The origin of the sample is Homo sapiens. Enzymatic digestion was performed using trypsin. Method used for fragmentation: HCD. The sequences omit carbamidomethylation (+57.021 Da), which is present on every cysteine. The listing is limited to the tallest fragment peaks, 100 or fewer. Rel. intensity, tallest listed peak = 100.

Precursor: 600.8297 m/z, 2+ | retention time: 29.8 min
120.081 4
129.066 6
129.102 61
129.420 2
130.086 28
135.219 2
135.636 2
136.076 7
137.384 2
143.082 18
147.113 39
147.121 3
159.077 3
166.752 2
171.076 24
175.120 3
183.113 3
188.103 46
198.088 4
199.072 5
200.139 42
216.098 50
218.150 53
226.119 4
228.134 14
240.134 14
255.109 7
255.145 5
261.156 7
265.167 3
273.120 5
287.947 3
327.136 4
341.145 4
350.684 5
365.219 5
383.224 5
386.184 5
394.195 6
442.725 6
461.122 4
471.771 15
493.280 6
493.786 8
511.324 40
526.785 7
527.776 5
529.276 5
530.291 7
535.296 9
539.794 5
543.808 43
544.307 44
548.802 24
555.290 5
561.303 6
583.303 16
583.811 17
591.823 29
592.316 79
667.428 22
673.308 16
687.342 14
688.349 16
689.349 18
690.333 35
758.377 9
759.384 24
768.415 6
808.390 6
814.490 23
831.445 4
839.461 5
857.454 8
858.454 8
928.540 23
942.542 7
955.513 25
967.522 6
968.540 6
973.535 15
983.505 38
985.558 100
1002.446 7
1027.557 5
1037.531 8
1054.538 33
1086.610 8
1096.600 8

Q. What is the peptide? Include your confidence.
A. NTGNFRPPVAK
Assignment confidence: secure
Other possibilities: none

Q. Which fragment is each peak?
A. Imm-F at 120.081, y1-H2O+ at 129.102, y1-NH3+ at 130.086, y1+ at 147.113, internal-TG at 159.077, a2+ at 188.103, b2-H2O+ at 198.088, b2-NH3+ at 199.072, y2-H2O+ at 200.139, b2+ at 216.098, y2+ at 218.150, b3-H2O+ at 255.109, b3+ at 273.120, internal-PPVA at 365.219, b7++ at 394.195, b8++ at 442.725, y9++ at 493.280, y5+ at 511.324, b10++ at 527.776, y10-NH3++ at 535.296, y10++ at 543.808, y10++ 13C at 544.307, p-H2O++ at 591.823, p-NH3++ at 592.316, y6+ at 667.428, b6-NH3+ at 673.308, b6+ at 690.333, y7+ at 814.490, y8+ at 928.540, a9+ at 955.513, y9-NH3+ at 968.540, b9+ at 983.505, y9+ at 985.558, b10-NH3+ at 1037.531, b10+ at 1054.538, y10+ at 1086.610

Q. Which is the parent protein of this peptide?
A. Inactive tyrosine-protein kinase PEAK1 (PEAK1, Q9H792), residues 57 to 67.